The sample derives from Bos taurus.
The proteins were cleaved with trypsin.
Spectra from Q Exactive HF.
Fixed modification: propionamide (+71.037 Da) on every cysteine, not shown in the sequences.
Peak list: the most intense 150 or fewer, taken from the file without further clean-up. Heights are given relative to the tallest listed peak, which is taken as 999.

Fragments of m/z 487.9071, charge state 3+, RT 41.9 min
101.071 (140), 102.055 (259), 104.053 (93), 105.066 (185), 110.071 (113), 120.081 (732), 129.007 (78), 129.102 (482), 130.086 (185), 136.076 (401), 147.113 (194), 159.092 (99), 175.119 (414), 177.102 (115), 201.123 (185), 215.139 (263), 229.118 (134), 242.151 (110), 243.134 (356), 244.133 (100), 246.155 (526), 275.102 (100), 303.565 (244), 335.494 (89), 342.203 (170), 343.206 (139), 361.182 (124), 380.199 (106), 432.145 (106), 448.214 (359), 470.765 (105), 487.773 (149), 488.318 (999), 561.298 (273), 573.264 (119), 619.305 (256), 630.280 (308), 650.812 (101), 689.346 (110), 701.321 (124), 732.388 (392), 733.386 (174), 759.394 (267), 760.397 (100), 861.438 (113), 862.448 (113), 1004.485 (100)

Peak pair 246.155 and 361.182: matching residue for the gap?
Here the gap is 115.027, a match for aspartate (D) with its residue mass of 115.027.

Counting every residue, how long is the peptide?
The peptide has 12 residues.

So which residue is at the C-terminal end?
Arginine [R].

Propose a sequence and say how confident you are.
{"LDIQCEQLSDAR": "confident"}

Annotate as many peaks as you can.
175.119 -> y1; 246.155 -> y2; 361.182 -> y3; 448.214 -> y4; 561.298 -> y5; 229.118 -> b2; 342.203 -> b3; 201.123 -> a2; 101.071 -> imm Q; 102.055 -> imm E

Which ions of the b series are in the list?
b2 and b3.

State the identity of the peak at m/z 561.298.
For m/z 561.298, the assignment is y5: the last 5 residues (LSDAR), charge 1+.